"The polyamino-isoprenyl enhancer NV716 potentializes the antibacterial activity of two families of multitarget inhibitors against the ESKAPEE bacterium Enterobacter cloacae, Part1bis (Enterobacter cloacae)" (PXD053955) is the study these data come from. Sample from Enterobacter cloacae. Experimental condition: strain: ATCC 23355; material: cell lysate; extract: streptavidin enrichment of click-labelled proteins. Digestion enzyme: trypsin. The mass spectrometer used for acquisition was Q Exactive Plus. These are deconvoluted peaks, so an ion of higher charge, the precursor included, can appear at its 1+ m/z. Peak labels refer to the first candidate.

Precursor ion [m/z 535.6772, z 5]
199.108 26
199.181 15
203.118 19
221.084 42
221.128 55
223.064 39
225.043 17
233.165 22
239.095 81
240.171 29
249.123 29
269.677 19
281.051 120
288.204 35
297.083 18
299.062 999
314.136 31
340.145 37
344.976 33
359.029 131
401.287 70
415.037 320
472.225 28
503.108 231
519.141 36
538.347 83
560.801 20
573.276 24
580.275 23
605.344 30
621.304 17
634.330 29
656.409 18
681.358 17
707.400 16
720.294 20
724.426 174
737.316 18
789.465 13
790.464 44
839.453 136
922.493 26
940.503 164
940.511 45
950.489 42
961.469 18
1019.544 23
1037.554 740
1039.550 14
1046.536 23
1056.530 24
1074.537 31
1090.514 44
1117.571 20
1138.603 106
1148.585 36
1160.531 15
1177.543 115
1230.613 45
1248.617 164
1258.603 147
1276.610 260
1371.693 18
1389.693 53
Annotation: 1037.55 (y8), 1276.61 (b11), 724.43 (y5), 1248.62 (a11), 940.50 (y7), 1258.60 (b11-H2O), 839.45 (y6), 1177.54 (b10), 1138.60 (y9), 538.35 (y4), 401.29 (y3), 221.13 (internal-FT-CO), 1389.69 (b12), 1090.51 (b9), 340.15 (b3), 288.20 (y2), 314.14 (internal-PTD), 249.12 (internal-FT), 634.33 (y10-H2O²⁺), 199.11 (internal-TP), 922.49 (y7-H2O), 580.28 (b10-H2O²⁺), 1019.54 (y8-H2O), 720.29 (b6), 560.80 (y9-H2O²⁺), 269.68 (y4²⁺), 961.47 (b8), 1371.69 (b12-H2O), 707.40 (y5-NH3)
First choice: MAHQHDKLESVIFTPTDWHLLR
Assignment confidence: 99%
Molecular formula: C121H184N34O33S | Monoisotopic mass: 2673.3486 Da | Share of listed intensity explained: 50% | Backbone bonds with an ion: 15 of 21 | Stretches of unproven order: M1-H3, Q4-D6, K7-L8, L21-R22